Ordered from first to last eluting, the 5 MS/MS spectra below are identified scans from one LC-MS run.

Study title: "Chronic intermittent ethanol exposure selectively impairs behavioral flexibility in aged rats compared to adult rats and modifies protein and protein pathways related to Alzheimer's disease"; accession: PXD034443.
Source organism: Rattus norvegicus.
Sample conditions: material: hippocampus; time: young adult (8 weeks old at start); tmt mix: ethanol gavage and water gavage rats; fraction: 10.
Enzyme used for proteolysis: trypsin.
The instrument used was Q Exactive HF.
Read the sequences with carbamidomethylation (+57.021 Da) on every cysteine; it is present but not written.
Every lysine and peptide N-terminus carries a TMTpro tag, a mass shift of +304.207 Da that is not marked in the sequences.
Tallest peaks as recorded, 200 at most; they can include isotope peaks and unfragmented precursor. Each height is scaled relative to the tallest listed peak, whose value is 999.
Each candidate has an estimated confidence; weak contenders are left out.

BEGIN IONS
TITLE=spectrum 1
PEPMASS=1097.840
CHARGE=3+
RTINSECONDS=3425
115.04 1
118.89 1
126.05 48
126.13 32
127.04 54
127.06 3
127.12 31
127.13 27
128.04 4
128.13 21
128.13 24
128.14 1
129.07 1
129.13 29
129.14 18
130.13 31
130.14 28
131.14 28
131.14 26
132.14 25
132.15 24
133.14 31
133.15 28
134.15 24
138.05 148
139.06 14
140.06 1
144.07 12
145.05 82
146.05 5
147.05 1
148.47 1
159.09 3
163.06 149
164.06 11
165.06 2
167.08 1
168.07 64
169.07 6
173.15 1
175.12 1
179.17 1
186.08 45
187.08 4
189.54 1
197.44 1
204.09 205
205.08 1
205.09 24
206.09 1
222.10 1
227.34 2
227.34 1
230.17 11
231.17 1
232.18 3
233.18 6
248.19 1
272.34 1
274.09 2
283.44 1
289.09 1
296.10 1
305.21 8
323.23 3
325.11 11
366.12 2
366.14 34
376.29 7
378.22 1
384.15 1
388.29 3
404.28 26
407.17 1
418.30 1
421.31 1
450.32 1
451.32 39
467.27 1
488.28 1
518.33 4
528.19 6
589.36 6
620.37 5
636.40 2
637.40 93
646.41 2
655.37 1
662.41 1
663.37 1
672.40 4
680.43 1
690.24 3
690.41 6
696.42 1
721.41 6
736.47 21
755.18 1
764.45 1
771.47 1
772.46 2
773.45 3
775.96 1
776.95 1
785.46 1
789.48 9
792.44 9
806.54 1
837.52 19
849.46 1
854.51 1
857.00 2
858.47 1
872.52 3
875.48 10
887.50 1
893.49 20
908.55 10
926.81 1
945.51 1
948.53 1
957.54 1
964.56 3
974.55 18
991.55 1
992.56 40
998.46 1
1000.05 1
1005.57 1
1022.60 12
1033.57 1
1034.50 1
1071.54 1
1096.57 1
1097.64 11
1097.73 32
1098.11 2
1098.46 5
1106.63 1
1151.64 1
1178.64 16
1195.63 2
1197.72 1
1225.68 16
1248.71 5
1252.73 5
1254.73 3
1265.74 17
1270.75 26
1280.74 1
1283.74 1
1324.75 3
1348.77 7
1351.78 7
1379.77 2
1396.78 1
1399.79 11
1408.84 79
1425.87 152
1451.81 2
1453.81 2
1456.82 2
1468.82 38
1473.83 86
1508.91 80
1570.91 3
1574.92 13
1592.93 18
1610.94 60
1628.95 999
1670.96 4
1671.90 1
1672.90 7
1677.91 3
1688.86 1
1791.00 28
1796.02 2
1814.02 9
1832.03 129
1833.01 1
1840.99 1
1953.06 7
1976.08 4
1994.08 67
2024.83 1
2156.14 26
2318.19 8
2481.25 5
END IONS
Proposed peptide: VN[Glycan:HexNAc2Hex9]ATVWK via the M+1 peak, 90%
PTMs: an N-glycan of composition HexNAc2Hex9 on N2
Formula: C124[13C]14H226N14[15N]4O71
Calculated monoisotopic mass: 3289.4978 Da
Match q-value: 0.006
Order not fixed by the main ion series: N2-A3
What each peak is: 1628.95 Y1; 204.09 oxonium HexNAc; 1425.87 Y0; 138.05 oxonium HexNAc fragment; 1832.03 Y2; 637.40 y2; 1994.08 Y3; 168.07 oxonium HexNAc-2H2O; 186.08 oxonium HexNAc-H2O; 451.32 y1; 366.14 oxonium HexHexNAc; 126.13 tag reporter; 127.12 tag reporter; 130.13 tag reporter; 133.14 tag reporter; 129.13 tag reporter; 133.15 tag reporter; 131.14 tag reporter; 130.14 tag reporter; 127.13 tag reporter; 2156.14 Y4; 131.14 tag reporter; 404.28 b1; 132.14 tag reporter; 134.15 tag reporter; 128.13 tag reporter; 205.09 oxonium HexNAc isotope; 132.15 tag reporter; 736.47 y3; 128.13 tag reporter; 837.52 y4; 129.14 tag reporter; 139.06 oxonium HexNAc fragment isotope; 144.07 oxonium HexNAc fragment; 1022.60 y6; 305.21 cleaved tag; 169.07 oxonium HexNAc-2H2O isotope; 187.08 oxonium HexNAc-H2O isotope; 128.14 tag reporter; 206.09 oxonium HexNAc 2nd isotope; 140.06 oxonium HexNAc fragment 2nd isotope

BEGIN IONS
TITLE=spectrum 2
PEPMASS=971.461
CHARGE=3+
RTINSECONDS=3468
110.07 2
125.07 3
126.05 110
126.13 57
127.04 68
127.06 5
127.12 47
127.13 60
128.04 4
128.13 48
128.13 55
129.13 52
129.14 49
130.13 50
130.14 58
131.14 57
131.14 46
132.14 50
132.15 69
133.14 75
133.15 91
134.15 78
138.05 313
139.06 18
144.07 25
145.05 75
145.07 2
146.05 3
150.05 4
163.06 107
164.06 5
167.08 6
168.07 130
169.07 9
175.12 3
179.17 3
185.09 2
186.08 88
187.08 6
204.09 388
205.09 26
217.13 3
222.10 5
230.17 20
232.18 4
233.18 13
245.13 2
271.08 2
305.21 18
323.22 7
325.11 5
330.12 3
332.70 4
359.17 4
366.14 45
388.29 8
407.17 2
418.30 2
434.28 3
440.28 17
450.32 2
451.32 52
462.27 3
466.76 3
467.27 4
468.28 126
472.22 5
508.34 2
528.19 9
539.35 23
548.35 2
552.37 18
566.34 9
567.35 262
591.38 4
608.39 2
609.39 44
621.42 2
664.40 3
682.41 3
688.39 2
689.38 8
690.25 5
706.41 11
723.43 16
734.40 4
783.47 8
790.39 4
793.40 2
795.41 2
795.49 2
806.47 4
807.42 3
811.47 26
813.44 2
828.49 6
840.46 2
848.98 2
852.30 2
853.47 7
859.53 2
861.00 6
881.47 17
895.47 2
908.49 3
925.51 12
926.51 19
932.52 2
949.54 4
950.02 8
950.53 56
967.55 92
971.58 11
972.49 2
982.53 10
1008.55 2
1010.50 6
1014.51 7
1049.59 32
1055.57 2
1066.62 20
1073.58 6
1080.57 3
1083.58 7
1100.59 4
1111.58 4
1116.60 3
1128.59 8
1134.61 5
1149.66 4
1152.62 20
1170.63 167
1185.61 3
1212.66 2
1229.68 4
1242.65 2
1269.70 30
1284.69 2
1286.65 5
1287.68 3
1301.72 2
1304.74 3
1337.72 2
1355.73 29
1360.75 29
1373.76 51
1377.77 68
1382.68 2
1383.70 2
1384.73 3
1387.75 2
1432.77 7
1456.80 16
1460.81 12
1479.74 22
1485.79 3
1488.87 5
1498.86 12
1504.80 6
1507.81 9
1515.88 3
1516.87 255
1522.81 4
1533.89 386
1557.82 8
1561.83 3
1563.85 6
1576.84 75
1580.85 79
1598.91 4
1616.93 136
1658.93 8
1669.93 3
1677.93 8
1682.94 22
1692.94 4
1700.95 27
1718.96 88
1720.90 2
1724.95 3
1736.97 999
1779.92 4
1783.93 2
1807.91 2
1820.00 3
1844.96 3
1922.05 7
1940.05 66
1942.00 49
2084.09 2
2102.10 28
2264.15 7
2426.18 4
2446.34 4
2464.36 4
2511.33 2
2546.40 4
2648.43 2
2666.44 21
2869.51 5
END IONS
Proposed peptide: YVPFN[Glycan:HexNAc2Hex6]GTK, 90%
PTMs: an N-glycan of composition HexNAc2Hex6 on N5
Formula: C112[13C]14H200N14[15N]4O58
Calculated monoisotopic mass: 2911.3605 Da
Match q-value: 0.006
Taxon: Rattus norvegicus
Order not fixed by the main ion series: P3-F4
What each peak is: 1736.97 Y1; 204.09 oxonium HexNAc; 1533.89 Y0; 138.05 oxonium HexNAc fragment; 567.35 b2; 168.07 oxonium HexNAc-2H2O; 468.28 b1; 967.55 y6; 133.15 tag reporter; 186.08 oxonium HexNAc-H2O; 134.15 tag reporter; 133.14 tag reporter; 132.15 tag reporter; 1940.05 Y2; 127.13 tag reporter; 130.14 tag reporter; 131.14 tag reporter; 126.13 tag reporter; 950.53 y6-NH3; 128.13 tag reporter; 129.13 tag reporter; 451.32 y1; 132.14 tag reporter; 130.13 tag reporter; 129.14 tag reporter; 128.13 tag reporter; 127.12 tag reporter; 131.14 tag reporter; 366.14 oxonium HexHexNAc; 609.39 y3; 1049.59 y7-NH3; 2102.10 Y3; 205.09 oxonium HexNAc isotope; 811.47 b4; 144.07 oxonium HexNAc fragment; 539.35 a2; 1066.62 y7; 139.06 oxonium HexNAc fragment isotope; 305.21 cleaved tag; 552.37 y2; 440.28 a1; 723.43 y4; 925.51 b5; 706.41 y4-NH3; 169.07 oxonium HexNAc-2H2O isotope; 783.47 a4; 187.08 oxonium HexNAc-H2O isotope; 591.38 y3-H2O; 359.17 PFN internal; 217.13 PF-CO internal; 245.13 PF internal; 145.07 oxonium HexNAc fragment isotope

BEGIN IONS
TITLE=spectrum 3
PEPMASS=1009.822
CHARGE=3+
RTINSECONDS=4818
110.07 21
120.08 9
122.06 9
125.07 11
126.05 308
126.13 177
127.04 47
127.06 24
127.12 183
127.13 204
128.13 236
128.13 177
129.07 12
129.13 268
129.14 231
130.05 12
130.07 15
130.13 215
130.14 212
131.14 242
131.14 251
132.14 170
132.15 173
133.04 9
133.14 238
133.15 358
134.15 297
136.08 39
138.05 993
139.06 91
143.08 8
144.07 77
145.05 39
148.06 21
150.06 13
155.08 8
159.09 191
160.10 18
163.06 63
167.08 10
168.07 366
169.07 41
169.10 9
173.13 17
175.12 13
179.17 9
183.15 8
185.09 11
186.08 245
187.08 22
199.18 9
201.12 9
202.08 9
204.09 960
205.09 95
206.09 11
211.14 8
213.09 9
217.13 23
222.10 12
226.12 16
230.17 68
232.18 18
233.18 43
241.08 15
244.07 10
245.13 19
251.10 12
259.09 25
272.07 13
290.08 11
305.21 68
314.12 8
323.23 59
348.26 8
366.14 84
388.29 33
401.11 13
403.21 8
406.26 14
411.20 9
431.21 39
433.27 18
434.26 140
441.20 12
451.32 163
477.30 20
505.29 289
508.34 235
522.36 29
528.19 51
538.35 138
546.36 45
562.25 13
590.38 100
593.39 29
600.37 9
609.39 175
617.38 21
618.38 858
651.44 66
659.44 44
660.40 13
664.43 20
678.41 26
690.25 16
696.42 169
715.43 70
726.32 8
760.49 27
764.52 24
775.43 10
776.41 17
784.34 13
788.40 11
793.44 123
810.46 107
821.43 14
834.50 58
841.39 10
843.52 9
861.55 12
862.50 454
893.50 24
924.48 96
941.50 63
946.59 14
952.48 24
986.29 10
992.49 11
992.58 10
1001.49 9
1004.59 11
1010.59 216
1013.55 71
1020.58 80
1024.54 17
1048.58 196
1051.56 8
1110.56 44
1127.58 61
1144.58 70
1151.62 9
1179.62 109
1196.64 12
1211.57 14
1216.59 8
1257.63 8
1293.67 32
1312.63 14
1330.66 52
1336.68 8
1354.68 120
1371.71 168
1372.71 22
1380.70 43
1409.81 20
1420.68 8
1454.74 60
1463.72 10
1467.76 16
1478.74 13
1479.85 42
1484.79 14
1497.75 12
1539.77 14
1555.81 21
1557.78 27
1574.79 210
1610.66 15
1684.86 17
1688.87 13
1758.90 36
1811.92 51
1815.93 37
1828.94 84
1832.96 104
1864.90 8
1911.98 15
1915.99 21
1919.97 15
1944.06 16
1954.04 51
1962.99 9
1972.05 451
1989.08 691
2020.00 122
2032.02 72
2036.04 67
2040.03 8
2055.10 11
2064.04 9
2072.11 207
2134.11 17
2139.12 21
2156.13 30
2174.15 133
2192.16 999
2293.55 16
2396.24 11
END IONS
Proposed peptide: EALPFWMNSTGK with an N-glycan of about 1038 Da, composition not settled, 90%
What each peak is: 2192.16 Y1; 138.05 oxonium HexNAc fragment; 204.09 oxonium HexNAc; 618.38 b3; 1989.08 Y0; 862.50 b5; 168.07 oxonium HexNAc-2H2O; 133.15 tag reporter; 134.15 tag reporter; 505.29 b2; 129.13 tag reporter; 131.14 tag reporter; 186.08 oxonium HexNAc-H2O; 131.14 tag reporter; 133.14 tag reporter; 128.13 tag reporter; 508.34 y2; 129.14 tag reporter; 130.13 tag reporter; 130.14 tag reporter; 127.13 tag reporter; 1048.58 b6; 159.09 imm. W; 127.12 tag reporter; 128.13 tag reporter; 126.13 tag reporter; 609.39 y3; 132.15 tag reporter; 132.14 tag reporter; 696.42 y4; 1371.71 y9; 451.32 y1; 434.26 b1; 793.44 y5-NH3; 1354.68 y9-NH3; 1179.62 b7; 810.46 y5; 590.38 a3; 924.48 y6-NH3; 205.09 oxonium HexNAc isotope; 139.06 oxonium HexNAc fragment isotope; 366.14 oxonium HexHexNAc; 1020.58 a6; 144.07 oxonium HexNAc fragment; 715.43 b4; 305.21 cleaved tag; 941.50 y6; 1127.58 y7; 834.50 a5; 528.19 oxonium Hex2HexNAc; 1110.56 y7-NH3; 1380.70 b9; 169.07 oxonium HexNAc-2H2O isotope; 431.21 PFW internal; 1293.67 b8; 678.41 y4-H2O; 217.13 PF-CO internal; 187.08 oxonium HexNAc-H2O isotope; 1372.71 y9 isotope; 477.30 a2; 245.13 PF internal; 160.10 imm. W isotope; 1467.76 y10-NH3; 562.25 PFWM internal; 206.09 oxonium HexNAc 2nd isotope; 202.08 NS internal; 1151.62 a7; 211.14 LP internal; 183.15 LP-CO internal

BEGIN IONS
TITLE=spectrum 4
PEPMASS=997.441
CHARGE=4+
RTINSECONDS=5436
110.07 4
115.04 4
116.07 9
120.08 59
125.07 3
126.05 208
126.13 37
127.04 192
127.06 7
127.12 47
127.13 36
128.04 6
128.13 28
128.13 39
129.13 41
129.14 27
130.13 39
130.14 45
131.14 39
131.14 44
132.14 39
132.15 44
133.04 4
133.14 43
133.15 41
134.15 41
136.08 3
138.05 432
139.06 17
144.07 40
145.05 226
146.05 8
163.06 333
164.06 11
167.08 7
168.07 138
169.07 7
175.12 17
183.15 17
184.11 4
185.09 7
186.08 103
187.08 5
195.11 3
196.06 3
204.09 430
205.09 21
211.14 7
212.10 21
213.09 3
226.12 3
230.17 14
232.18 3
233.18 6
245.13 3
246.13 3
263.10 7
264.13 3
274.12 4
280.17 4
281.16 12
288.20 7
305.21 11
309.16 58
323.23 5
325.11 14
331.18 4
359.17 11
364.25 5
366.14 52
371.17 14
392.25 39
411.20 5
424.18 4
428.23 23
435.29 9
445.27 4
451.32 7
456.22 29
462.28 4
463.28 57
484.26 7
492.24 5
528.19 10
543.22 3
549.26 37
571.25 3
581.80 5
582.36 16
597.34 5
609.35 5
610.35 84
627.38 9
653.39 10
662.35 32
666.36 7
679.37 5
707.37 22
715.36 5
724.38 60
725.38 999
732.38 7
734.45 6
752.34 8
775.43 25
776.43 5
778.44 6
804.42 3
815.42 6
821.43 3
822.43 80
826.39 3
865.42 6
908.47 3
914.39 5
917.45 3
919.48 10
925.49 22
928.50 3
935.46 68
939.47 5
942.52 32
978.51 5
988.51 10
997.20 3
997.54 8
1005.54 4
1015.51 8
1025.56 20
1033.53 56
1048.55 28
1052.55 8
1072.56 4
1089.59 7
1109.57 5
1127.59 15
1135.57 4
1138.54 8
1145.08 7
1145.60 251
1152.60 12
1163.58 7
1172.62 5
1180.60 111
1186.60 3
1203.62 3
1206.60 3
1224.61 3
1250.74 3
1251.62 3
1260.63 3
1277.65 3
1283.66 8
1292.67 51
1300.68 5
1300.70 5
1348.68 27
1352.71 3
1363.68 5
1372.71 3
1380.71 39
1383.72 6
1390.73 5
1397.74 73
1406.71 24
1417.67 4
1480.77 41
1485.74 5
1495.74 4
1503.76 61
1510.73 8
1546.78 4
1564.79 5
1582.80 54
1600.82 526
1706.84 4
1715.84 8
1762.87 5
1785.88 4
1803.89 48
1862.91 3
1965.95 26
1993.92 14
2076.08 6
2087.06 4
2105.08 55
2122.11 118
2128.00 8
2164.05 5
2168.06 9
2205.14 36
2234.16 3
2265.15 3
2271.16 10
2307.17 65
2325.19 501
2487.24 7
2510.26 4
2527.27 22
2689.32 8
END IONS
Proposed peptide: SAFDPPNFPICLLGN[Glycan:HexNAc2Hex9]R, 90%
PTMs: an N-glycan of composition HexNAc2Hex9 on N15
Formula: C160[13C]7H265N25[15N]2O81S
Calculated monoisotopic mass: 3985.7343 Da
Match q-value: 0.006
Taxon: Rattus norvegicus
Order not fixed by the main ion series: P9-N15
What each peak is: 725.38 b4; 2325.19 Y1; 138.05 oxonium HexNAc fragment; 204.09 oxonium HexNAc; 168.07 oxonium HexNAc-2H2O; 2122.11 Y0; 1180.60 b8; 186.08 oxonium HexNAc-H2O; 610.35 b3; 822.43 b5; 1397.74 y12; 120.08 imm. F; 309.16 PPN internal; 463.28 b2; 1033.53 b7; 366.14 oxonium HexHexNAc; 127.12 tag reporter; 130.14 tag reporter; 131.14 tag reporter; 132.15 tag reporter; 133.14 tag reporter; 129.13 tag reporter; 133.15 tag reporter; 134.15 tag reporter; 144.07 oxonium HexNAc fragment; 130.13 tag reporter; 392.25 b1; 128.13 tag reporter; 131.14 tag reporter; 132.14 tag reporter; 1380.71 y12-NH3; 126.13 tag reporter; 127.13 tag reporter; 942.52 y8; 456.22 PPNF internal; 128.13 tag reporter; 129.14 tag reporter; 707.37 b4-H2O; 925.49 y8-NH3; 212.10 PN internal; 205.09 oxonium HexNAc isotope; 175.12 y1; 183.15 PI-CO internal; 139.06 oxonium HexNAc fragment isotope; 582.36 a3; 371.17 PIC internal; 1152.60 a8; 359.17 PNF internal; 305.21 cleaved tag; 919.48 b6; 484.26 PICL internal; 666.36 PPNFPI internal; 211.14 PI internal; 169.07 oxonium HexNAc-2H2O isotope; 263.10 FD internal; 185.09 DP-CO internal; 597.34 PICLL internal; 187.08 oxonium HexNAc-H2O isotope; 1005.54 a7; 184.11 PN-CO internal; 424.18 DPPN internal; 274.12 IC internal; 133.04 imm. C(cam); 246.13 IC-CO internal; 213.09 DP internal; 195.11 PP internal; 245.13 FP internal

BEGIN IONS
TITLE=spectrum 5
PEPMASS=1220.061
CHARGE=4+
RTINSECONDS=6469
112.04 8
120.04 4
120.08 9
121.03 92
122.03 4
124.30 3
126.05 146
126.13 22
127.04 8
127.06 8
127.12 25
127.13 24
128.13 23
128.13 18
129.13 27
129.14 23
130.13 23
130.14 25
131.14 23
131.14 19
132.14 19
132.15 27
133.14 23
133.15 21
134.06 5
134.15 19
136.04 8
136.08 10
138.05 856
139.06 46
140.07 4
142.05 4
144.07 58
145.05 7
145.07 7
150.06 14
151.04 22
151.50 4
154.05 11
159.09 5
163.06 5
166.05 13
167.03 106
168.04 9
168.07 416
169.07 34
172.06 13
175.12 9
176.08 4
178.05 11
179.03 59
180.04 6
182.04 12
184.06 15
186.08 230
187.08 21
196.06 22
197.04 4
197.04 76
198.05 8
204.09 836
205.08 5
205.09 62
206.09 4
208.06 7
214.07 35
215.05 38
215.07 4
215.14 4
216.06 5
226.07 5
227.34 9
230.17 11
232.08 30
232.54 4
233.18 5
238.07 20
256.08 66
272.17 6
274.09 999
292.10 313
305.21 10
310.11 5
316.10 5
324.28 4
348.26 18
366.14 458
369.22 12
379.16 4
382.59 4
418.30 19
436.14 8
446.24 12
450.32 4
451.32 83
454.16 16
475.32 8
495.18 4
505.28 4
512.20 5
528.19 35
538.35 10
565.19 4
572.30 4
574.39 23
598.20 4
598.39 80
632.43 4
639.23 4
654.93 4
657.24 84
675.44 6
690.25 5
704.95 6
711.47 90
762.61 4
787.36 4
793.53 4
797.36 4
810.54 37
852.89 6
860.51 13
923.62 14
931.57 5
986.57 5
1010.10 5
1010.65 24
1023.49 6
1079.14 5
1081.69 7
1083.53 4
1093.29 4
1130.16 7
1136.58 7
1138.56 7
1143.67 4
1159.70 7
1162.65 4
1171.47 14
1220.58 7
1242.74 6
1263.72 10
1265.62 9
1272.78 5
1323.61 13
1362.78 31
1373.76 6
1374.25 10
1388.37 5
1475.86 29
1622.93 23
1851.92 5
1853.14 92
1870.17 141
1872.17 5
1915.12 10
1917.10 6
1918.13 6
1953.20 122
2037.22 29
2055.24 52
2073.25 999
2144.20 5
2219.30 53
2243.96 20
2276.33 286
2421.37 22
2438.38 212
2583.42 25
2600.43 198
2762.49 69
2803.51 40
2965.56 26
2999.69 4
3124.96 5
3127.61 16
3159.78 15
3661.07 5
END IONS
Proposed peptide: LGVTN[Glycan:HexNAc5Hex6Fuc1NeuAc3]ASLVLFK, 90%
PTMs: an N-glycan of composition HexNAc5Hex6Fuc1NeuAc3 on N5
Formula: C190[13C]14H336N24[15N]4O105
Calculated monoisotopic mass: 4876.2164 Da
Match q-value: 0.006
Order not fixed by the main ion series: G2-V3, T4-A6
What each peak is: 274.09 oxonium NeuAc-H2O; 2073.25 Y1; 138.05 oxonium HexNAc fragment; 204.09 oxonium HexNAc; 366.14 oxonium HexHexNAc; 168.07 oxonium HexNAc-2H2O; 292.10 oxonium NeuAc; 2276.33 Y2; 186.08 oxonium HexNAc-H2O; 2438.38 Y3; 2600.43 Y4; 1870.17 Y0; 711.47 y3; 657.24 oxonium HexHexNAcNeuAc; 451.32 y1; 598.39 y2; 2762.49 Y5; 205.09 oxonium HexNAc isotope; 144.07 oxonium HexNAc fragment; 2219.30 Y1+Fuc; 139.06 oxonium HexNAc fragment isotope; 810.54 y4; 528.19 oxonium Hex2HexNAc; 169.07 oxonium HexNAc-2H2O isotope; 129.13 tag reporter; 132.15 tag reporter; 127.12 tag reporter; 130.14 tag reporter; 1010.65 y6; 127.13 tag reporter; 130.13 tag reporter; 133.14 tag reporter; 129.14 tag reporter; 131.14 tag reporter; 128.13 tag reporter; 574.39 b3; 126.13 tag reporter; 133.15 tag reporter; 187.08 oxonium HexNAc-H2O isotope; 132.14 tag reporter; 134.15 tag reporter; 131.14 tag reporter; 418.30 b1; 128.13 tag reporter; 923.62 y5; 860.51 b6; 305.21 cleaved tag; 145.07 oxonium HexNAc fragment isotope; 206.09 oxonium HexNAc 2nd isotope